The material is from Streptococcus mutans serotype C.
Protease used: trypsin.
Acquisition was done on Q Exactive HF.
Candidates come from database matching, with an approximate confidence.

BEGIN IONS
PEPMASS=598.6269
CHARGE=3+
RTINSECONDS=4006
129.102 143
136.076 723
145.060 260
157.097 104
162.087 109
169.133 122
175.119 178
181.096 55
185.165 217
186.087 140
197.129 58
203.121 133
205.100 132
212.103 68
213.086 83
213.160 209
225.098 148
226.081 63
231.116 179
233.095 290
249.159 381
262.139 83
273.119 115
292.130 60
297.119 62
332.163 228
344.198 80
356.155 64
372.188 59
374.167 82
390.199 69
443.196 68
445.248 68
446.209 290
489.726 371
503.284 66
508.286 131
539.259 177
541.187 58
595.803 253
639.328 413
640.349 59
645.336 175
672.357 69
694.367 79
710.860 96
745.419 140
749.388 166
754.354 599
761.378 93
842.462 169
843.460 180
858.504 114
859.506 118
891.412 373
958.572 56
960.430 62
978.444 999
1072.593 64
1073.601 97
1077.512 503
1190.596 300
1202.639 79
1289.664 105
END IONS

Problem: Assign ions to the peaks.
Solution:
175.119 → y1 +R
508.286 → y4 +SFV
639.328 → y5 +M
754.354 → y6 +D
891.412 → y7 +H
446.209 → y7 2+
978.444 → y8 +S
489.726 → y8 2+
1077.512 → y9 +V
539.259 → y9 2+
1190.596 → y10 +L
595.803 → y10 2+
1289.664 → y11 +V
645.336 → y11 2+
710.860 → y12 2+ +M
761.378 → y13 2+ +T
145.060 → b2 +SG
273.119 → b3 +Q
374.167 → b4 +T
960.430 → y8-H2O
356.155 → b4-H2O
185.165 → int. VL-CO
186.087 → int. GQ
203.121 → int. MV-CO
205.100 → int. TM-CO
213.160 → int. VL
225.098 → int. SH
231.116 → int. MV
233.095 → int. TM
332.163 → int. TMV
344.198 → int. MVL
445.248 → int. TMVL

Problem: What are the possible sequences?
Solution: SGQTMVLVSHDMSFVR
Probability correct: 0.99

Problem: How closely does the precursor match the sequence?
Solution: With a calculated m/z of 598.6273, the error comes to -0.6 ppm.

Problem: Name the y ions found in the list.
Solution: y1, y4, y5, y6, y7, y8, y9, y10, y11, y12 and y13.